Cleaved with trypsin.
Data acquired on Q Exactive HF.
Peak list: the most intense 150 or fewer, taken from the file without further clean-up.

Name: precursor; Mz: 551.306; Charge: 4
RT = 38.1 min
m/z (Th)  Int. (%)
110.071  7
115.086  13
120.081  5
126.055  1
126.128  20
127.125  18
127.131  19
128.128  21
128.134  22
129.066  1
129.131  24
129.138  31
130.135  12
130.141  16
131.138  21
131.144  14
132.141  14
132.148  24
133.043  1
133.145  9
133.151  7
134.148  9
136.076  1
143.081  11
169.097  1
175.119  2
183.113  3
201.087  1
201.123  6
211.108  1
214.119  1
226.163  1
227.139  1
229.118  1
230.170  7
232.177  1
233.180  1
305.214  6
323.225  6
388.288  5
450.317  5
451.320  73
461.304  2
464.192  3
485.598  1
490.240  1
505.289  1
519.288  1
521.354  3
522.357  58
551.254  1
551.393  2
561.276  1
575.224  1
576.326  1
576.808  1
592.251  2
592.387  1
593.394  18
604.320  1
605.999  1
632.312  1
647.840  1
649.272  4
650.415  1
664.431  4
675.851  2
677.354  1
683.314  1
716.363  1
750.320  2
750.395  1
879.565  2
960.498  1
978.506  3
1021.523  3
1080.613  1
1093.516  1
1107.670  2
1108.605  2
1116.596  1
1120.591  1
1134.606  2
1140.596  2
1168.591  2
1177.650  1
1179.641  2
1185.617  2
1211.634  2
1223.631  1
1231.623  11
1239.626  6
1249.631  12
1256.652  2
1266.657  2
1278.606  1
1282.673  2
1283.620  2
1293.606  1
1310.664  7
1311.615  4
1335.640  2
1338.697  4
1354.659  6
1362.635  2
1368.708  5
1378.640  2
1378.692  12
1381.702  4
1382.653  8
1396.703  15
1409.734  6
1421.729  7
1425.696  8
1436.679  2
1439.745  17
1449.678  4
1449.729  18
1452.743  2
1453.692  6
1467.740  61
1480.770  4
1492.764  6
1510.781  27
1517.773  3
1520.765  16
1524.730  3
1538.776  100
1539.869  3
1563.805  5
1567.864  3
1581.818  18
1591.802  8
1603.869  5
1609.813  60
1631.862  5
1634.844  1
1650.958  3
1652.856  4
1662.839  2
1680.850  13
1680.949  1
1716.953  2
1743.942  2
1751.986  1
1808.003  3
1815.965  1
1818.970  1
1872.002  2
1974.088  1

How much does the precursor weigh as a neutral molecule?
Evaluating 4 × (m/z − 1.00728) gives 2201.195 Da.

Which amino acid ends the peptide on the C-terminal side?
K = lysine.

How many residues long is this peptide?
The peptide is 15 residues long.

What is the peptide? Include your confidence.
EVSDK(+304.21)DRDFAAAAAK(+304.21)
Posterior probability: 99%

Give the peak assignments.
y1 +K(+304.21): 451.320
y1++: 226.163
y2 +A: 522.357
y3 +A: 593.394
y4 +A: 664.431
y13: 1974.088
b2 +EV: 229.118
b6: 978.506
b7 +R: 1134.606
b8 +D: 1249.631
b9 +F: 1396.703
b10 +A: 1467.740
b11 +A: 1538.776
b12 +A: 1609.813
b13 +A: 1680.850
b2-H2O: 211.108
b6-H2O: 960.498
b7-H2O: 1116.596
b8-H2O: 1231.623
b9-H2O: 1378.692
b10-H2O: 1449.729
b11-H2O: 1520.765
b12-H2O: 1591.802
b13-H2O: 1662.839
a2: 201.123
a9: 1368.708
a10: 1439.745
a11: 1510.781
a12: 1581.818
a13: 1652.856
AA-CO internal: 115.086
AA internal: 143.081
AAA internal: 214.119
RDFA internal: 490.240
SDK(+304.21)D internal: 750.395
immonium F: 120.081
whole tag: 305.214
reporter: 126.128
reporter: 127.125
reporter: 127.131
reporter: 128.128
reporter: 128.134
reporter: 129.131
reporter: 129.138
reporter: 130.135
reporter: 130.141
reporter: 131.138
reporter: 131.144
reporter: 132.141
reporter: 132.148
reporter: 133.145
reporter: 133.151
reporter: 134.148

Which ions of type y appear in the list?
y1, y2, y3, y4 and y13.

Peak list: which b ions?
b2, b6, b7, b8, b9, b10, b11, b12 and b13.

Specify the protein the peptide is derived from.
Erythrocyte membrane protein band 4.1-like 3 (Epb41l3, A6KF70), residues 64 to 78; the same sequence is also encoded elsewhere (other genes: 1).

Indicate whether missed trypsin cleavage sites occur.
2, C-terminal to K5 and R7.